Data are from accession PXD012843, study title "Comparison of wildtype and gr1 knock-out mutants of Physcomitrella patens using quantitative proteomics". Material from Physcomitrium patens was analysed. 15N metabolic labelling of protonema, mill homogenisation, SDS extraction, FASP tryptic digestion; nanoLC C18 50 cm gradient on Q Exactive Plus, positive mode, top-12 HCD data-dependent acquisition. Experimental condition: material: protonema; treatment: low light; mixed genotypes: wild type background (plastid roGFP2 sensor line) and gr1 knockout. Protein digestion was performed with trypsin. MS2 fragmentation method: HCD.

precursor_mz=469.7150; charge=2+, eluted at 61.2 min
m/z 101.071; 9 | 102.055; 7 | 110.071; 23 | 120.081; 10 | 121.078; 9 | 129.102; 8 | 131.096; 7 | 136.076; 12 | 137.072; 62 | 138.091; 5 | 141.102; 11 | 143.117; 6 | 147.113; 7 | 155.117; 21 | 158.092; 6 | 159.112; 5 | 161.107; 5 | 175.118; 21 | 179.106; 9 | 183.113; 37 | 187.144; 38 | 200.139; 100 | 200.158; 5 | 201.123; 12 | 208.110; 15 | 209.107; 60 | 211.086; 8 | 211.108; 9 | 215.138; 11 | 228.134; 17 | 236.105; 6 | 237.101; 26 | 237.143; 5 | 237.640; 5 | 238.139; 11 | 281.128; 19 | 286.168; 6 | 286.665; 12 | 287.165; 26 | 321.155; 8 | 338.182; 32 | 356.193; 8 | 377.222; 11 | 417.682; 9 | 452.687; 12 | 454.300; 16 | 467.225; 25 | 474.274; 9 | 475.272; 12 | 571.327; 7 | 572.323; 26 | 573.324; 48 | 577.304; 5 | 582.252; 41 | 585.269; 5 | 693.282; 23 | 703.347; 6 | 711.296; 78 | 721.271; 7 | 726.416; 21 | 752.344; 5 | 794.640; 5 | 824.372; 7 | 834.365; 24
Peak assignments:
m/z 102.055: immonium E
m/z 136.076: immonium Y
m/z 158.092: y1-NH3
m/z 175.118: y1
m/z 200.139: a2
m/z 211.108: b2-NH3
m/z 228.134: b2
m/z 321.155: y2-NH3
m/z 338.182: y2
m/z 467.225: y3
m/z 582.252: y4
m/z 693.282: y5-H2O
m/z 711.296: y5
m/z 824.372: y6
Suggested sequence: NLEDEYR
Confidence: 0.99
PTMs: none
Elemental formula: C39H59N11O16
Monoisotopic mass: 937.4141 Da
Error: +1.4 ppm
Matched intensity: 34%
Bonds covered: 6 of 6
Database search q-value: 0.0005
Observed mass: 937.415 Da
Residues the ladder does not order: none